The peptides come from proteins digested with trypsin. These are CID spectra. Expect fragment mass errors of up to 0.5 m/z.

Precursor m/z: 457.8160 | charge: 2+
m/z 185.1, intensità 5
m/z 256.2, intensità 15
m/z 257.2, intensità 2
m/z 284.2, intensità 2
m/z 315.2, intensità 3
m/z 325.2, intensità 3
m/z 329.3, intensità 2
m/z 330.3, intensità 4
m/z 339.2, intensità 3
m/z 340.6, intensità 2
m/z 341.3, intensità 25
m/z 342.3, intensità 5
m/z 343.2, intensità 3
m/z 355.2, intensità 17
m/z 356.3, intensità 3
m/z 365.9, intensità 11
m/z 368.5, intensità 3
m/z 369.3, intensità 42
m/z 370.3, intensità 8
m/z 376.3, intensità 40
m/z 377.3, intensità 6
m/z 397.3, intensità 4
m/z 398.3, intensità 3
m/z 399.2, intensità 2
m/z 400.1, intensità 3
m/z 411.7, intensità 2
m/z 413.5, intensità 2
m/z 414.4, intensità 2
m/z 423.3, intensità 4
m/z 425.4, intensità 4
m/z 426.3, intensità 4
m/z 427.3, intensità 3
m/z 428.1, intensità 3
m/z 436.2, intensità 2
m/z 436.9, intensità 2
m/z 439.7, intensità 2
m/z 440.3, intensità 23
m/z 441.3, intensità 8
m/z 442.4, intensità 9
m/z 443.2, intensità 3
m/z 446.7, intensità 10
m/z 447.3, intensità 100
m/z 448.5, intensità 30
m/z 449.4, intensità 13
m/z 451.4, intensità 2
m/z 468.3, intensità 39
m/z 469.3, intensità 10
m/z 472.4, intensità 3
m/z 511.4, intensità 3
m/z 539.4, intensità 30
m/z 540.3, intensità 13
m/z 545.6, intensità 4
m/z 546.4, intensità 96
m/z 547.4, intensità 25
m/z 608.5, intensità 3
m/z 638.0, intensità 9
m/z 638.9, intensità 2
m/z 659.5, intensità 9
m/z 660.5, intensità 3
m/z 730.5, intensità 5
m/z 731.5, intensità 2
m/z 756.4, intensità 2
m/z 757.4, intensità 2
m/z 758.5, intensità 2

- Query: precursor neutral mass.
  Taking the proton mass 1.00728 off the m/z and then multiplying by 2 gives 913.617 Da.

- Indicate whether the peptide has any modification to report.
  Yes. To report: a TMT 6/10/11-plex tag on K7.

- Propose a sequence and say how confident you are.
  LAAIVAK[+229.1629]
Confidence in the match: 98%

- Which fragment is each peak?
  {"b2": 185.1, "b3": 256.2, "y5(2+)": 365.9, "b4": 369.3, "b4+i": 370.3, "y1": 376.3, "y1+i": 377.3, "a5": 440.3, "y2": 447.3, "y2+i": 448.5, "b5": 468.3, "b5+i": 469.3, "a6": 511.4, "b6": 539.4, "b6+i": 540.3, "y3": 546.4, "y3+i": 547.4, "y4": 659.5, "y4+i": 660.5, "y5": 730.5, "y5+i": 731.5}

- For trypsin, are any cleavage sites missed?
  None present.

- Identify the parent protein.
  Large ribosomal subunit protein uL13 (RPL13A, P40429), residues 19 to 25.

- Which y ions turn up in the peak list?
  y1, y2, y3, y4 and y5.